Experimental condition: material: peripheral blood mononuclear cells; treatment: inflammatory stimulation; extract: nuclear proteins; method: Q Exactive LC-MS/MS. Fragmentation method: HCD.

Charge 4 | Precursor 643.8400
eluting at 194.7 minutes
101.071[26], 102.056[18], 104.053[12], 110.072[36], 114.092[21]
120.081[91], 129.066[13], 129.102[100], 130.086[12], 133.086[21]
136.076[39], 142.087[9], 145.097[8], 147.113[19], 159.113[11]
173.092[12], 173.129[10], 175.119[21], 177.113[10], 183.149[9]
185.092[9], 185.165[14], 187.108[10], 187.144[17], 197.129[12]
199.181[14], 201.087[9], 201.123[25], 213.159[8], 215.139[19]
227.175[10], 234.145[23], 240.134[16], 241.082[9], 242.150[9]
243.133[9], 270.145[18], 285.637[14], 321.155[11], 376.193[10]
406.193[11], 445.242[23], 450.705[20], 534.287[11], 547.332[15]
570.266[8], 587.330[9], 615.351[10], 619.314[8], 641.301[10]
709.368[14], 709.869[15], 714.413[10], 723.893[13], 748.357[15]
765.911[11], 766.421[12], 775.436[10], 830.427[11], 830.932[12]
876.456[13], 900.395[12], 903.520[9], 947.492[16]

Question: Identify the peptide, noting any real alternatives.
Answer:
1. PSFTHAMQLLTAEIEKIQKGDSK, 99%

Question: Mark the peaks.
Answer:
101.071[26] immonium Q, 102.056[18] immonium E, 104.053[12] immonium M, 110.072[36] immonium H, 114.092[21] unassigned
120.081[91] immonium F, 129.066[13] unassigned, 129.102[100] y1-H2O, 130.086[12] y1-NH3, 133.086[21] unassigned
136.076[39] unassigned, 142.087[9] unassigned, 145.097[8] unassigned, 147.113[19] y1, 159.113[11] unassigned
173.092[12] unassigned, 173.129[10] unassigned, 175.119[21] unassigned, 177.113[10] unassigned, 183.149[9] unassigned
185.092[9] b2, 185.165[14] unassigned, 187.108[10] unassigned, 187.144[17] unassigned, 197.129[12] unassigned
199.181[14] unassigned, 201.087[9] unassigned, 201.123[25] unassigned, 213.159[8] unassigned, 215.139[19] unassigned
227.175[10] unassigned, 234.145[23] y2, 240.134[16] unassigned, 241.082[9] unassigned, 242.150[9] unassigned
243.133[9] unassigned, 270.145[18] unassigned, 285.637[14] b5²⁺, 321.155[11] b6²⁺, 376.193[10] unassigned
406.193[11] y4, 445.242[23] unassigned, 450.705[20] b8²⁺, 534.287[11] y5, 547.332[15] unassigned
570.266[8] b5, 587.330[9] unassigned, 615.351[10] unassigned, 619.314[8] unassigned, 641.301[10] b6
709.368[14] unassigned, 709.869[15] unassigned, 714.413[10] unassigned, 723.893[13] y13²⁺, 748.357[15] unassigned
765.911[11] unassigned, 766.421[12] unassigned, 775.436[10] y7, 830.427[11] unassigned, 830.932[12] unassigned
876.456[13] unassigned, 900.395[12] b8, 903.520[9] y8, 947.492[16] b17-NH3²⁺

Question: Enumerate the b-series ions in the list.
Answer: b2, b5, b6 and b8.

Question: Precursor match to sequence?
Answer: The m/z calculates to 643.8414, so the error is -2.2 ppm.

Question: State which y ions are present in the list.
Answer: y1, y2, y4, y5, y7, y8 and y13.

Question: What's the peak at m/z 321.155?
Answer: m/z 321.155 is assigned as b6²⁺, that is, the first 6 residues (PSFTHA), charge 2+.